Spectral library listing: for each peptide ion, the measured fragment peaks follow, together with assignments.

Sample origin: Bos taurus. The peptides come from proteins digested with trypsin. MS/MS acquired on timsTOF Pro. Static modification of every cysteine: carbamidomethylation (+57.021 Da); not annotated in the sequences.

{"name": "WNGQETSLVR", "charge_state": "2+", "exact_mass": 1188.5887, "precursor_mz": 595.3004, "masses": [257.158,274.188,275.122,284.099,301.129,324.092,341.121,358.144,359.152,387.266,469.180,474.300,536.172,560.752,572.787,575.343,578.287,581.193,586.293,586.782,598.215,617.247,659.367,686.377,704.384,815.408,815.429,832.444,889.464,899.449,968.478,970.459,986.486,1003.508,1014.482,1044.503,1059.515,1138.498,1154.532,1172.556], "heights": [4,17,5,17,5,4,10,6,4,7,4,25,8,20,4,49,4,6,5,18,7,4,4,11,55,6,8,25,100,4,10,5,18,68,7,4,5,17,25,48], "ion": ["y2-NH3","y2","","b2-NH3","b2","","b3-NH3","b3","QET internal","y3","b4-NH3","y4","","","","y5","","","precursor-H2O++","precursor-NH3++","b5-NH3","","","y6-H2O","y6","","y7-NH3","y7","y8","","","","y9-NH3","y9","","","","","",""]}
Confidence: high

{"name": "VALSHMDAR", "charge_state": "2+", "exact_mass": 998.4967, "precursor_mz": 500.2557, "masses": [246.156,320.169,332.136,338.183,356.143,361.179,362.193,363.660,367.169,373.166,384.131,397.683,416.839,427.170,433.195,470.219,471.165,475.193,492.221,493.210,524.184,540.258,584.245,597.240,612.255,613.250,629.281,655.279,661.394,698.287,716.311,716.341,754.357,793.367,811.373,829.395,883.410,883.443,900.428,901.446], "heights": [15,2,3,2,2,12,2,2,2,2,5,2,2,2,3,2,7,3,49,4,2,3,3,2,3,5,55,13,2,4,100,2,4,3,11,47,2,2,23,5], "ion": ["y2","b6++","","LSH internal","","y3","","","","","HMD internal","","","","","","SHMD internal","y4-NH3","y4","","","","","","y5-NH3","","y5","","","","y6","","b7","","y7-H2O","y7","y8-NH3","","y8",""]}
Confidence: high